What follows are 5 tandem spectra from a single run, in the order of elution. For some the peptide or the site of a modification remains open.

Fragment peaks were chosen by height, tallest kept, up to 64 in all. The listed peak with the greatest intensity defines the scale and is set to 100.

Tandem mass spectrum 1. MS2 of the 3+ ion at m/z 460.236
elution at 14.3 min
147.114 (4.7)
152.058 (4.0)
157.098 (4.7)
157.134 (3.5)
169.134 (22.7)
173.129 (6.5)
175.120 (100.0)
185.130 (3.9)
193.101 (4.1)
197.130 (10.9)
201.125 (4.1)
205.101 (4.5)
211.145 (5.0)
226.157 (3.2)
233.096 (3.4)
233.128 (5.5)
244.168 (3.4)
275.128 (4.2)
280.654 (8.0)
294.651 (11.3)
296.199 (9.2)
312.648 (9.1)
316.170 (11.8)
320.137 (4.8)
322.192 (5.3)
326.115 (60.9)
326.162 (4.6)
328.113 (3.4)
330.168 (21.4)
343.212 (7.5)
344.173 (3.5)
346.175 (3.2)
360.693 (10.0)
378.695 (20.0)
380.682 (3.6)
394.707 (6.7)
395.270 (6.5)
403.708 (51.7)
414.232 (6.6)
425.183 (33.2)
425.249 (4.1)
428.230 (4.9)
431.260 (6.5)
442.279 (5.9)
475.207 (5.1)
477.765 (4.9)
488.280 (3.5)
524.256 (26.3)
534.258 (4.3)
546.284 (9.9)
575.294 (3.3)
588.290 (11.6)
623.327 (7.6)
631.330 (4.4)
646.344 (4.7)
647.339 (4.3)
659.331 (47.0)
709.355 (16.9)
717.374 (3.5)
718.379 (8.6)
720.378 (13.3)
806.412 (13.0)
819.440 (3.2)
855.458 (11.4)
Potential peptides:
  LAHHEAPVVVC(+47.98)R [strong, 90%]
Calculated mass: 1377.6823 Da
Identified fragments: y1 = 175.120, y2 = 326.115, b6 = 659.331, y3 = 425.183, y4 = 524.256, int(PV-CO) = 169.134, b6 2+ = 330.168, b7 2+ = 378.695, y6 = 720.378, b5 = 588.290, b8 = 855.458, b5 2+ = 294.651, int(PV) = 197.130, y6 2+ = 360.693, int(PVV) = 296.199, y5 = 623.327, int(PVVV) = 395.270, b3 = 322.192, int(AHHE) = 475.207, b9 2+ = 477.765, b8 2+ = 428.230, int(HH) = 275.128, b2 = 185.130, a2 = 157.134

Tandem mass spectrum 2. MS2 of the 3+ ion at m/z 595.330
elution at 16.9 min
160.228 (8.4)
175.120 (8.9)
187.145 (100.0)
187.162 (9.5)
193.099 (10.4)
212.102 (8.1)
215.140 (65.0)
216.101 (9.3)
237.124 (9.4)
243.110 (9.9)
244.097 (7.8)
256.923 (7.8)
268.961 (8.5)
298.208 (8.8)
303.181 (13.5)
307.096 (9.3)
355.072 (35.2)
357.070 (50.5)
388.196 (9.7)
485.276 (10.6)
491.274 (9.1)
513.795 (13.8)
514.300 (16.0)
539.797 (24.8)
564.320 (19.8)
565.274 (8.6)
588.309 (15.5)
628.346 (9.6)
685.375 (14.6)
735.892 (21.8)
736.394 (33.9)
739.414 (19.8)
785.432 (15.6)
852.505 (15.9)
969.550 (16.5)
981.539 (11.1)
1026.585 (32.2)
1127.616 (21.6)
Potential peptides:
  TLVTNQTGPEGK(+57.02)VVQR [weak, 45%]
  TLVTNQTGPE(+57.02)GKVVQR [very weak, 25%]
Identified fragments (best match): a2 = 187.145, b2 = 215.140, y13 2+ M+1 = 736.394, y9 = 1026.585, y13 2+ = 735.892, y10 = 1127.616, y10 2+ = 564.320, y8 = 969.550, y9 2+ M+1 = 514.300, y14 2+ = 785.432, y12 2+ = 685.375, y9 2+ = 513.795, y2 = 303.181, y8 2+ = 485.276, int(NQ) = 243.110, y11 2+ = 628.346, int(TN) = 216.101, y1 = 175.120

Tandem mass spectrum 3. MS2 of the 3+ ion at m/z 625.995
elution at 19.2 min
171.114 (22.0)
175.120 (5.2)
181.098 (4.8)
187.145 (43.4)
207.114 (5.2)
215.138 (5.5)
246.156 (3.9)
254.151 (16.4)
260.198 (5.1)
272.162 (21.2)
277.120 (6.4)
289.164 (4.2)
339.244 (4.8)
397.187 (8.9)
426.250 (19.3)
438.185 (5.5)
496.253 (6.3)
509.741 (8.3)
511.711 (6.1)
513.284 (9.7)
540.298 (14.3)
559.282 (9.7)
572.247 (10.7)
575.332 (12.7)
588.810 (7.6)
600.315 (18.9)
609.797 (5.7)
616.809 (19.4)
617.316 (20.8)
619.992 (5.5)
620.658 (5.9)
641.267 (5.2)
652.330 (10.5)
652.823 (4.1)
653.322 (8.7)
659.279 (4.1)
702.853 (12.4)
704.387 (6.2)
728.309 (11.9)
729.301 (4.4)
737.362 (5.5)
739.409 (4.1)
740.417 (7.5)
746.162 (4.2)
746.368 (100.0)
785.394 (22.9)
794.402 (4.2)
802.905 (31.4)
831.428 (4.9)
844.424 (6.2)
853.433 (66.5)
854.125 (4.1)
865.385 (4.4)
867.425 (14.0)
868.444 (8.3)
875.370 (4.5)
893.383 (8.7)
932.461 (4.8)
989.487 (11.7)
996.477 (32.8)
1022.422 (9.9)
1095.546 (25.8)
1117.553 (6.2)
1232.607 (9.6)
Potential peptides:
  GITISTAHVEYETK(+57.02)NR [moderate, 70%]
Identified fragments: y12 2+ = 746.368, y14 2+ = 853.433, int(IT-CO) = 187.145, y7 = 996.477, y13 2+ = 802.905, y8 = 1095.546, b14-H2O 2+ = 785.394, b2 = 171.114, b3 = 272.162, y9 2+ M+1 = 617.316, y9 2+ = 616.809, b3-H2O = 254.151, y6 = 867.425, y4 = 575.332, y11 2+ = 702.853, y10 2+ = 652.330, y9 = 1232.607, int(STAH) = 397.187, y14-H2O 2+ = 844.424, p-H2O 3+ = 619.992, y12-H2O 2+ = 737.362, int(IT) = 215.138, y1 = 175.120, b14 2+ = 794.402, y2 = 289.164

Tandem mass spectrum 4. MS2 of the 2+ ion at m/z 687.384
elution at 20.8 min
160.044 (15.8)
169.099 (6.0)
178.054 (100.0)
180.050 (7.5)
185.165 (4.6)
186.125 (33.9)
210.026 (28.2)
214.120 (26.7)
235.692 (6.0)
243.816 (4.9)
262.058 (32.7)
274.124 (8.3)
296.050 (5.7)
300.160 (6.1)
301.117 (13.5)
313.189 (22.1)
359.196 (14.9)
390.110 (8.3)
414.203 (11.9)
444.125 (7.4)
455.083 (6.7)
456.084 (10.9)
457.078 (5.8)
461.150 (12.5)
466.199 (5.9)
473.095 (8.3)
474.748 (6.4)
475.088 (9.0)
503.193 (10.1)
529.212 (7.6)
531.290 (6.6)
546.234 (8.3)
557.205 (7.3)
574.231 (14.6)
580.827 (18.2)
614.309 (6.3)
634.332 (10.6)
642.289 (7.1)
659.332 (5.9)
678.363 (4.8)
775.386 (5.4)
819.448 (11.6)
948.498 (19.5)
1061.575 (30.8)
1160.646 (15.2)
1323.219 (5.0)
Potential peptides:
  NVVIEK(+57.02)SFGAPR [weak, 40%]
Identified fragments: a2 = 186.125, y9 = 1061.575, b2 = 214.120, b3 = 313.189, y8 = 948.498, y10 2+ = 580.827, y10 = 1160.646, y7 = 819.448, y6 = 634.332, y9 2+ = 531.290, y8 2+ = 474.748

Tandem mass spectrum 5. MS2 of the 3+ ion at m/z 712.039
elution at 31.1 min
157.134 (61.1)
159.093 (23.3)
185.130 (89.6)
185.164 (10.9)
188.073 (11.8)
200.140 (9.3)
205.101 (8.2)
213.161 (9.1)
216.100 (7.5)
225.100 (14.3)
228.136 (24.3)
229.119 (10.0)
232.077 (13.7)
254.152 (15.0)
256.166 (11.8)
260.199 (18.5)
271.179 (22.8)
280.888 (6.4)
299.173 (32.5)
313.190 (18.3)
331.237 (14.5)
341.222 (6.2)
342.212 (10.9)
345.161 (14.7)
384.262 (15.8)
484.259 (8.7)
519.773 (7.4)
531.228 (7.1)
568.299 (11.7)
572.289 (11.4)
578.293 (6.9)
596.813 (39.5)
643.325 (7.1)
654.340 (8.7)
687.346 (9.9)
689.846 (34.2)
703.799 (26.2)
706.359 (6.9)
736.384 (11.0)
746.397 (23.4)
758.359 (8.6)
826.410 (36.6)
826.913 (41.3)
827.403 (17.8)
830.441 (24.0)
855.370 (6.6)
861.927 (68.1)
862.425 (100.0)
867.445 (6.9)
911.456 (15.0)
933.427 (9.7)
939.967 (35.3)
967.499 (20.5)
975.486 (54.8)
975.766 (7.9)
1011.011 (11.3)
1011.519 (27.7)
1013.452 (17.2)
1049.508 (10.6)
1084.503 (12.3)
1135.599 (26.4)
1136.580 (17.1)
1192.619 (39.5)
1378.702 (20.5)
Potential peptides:
  IAAGVAC(+57.02)LWGPAHGGANEAALK [very strong, 99%]
Calculated mass: 2133.0789 Da
Identified fragments: y17 2+ M+1 = 862.425, b2 = 185.130, y17 2+ = 861.927, a2 = 157.134, y20 2+ = 975.486, y16 2+ M+1 = 826.913, y13 = 1192.619, y13 2+ = 596.813, y16 2+ = 826.410, y19 2+ = 939.967, y14 2+ = 689.846, int(AAGV) = 299.173, y12 = 1135.599, int(AGV) = 228.136, y9 = 830.441, y15 2+ = 746.397, imm(W) = 159.093, y10 = 967.499, y14 = 1378.702, y2 = 260.199, b4 = 313.190, y4-H2O = 384.262, y18 2+ = 911.456, int(AC(+57.02)L) = 345.161, y3 = 331.237, int(AC(+57.02)) = 232.077, b3 = 256.166, y12 2+ = 568.299, y21 2+ = 1011.011, b16-H2O 2+ = 736.384, y10 2+ = 484.259, y11 2+ = 519.773, b7 = 643.325, p-NH3 3+ = 706.359

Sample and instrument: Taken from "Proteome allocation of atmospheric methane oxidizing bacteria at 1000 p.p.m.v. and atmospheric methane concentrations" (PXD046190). The study's record names Methylocystis rosea SV97 and Methylocapsa palsarum. Sample conditions: strain: MG08; material: cells from filter culture. The protein sample was treated with trypsin for digestion. Instrument = Orbitrap Exploris 480; fragmentation = HCD.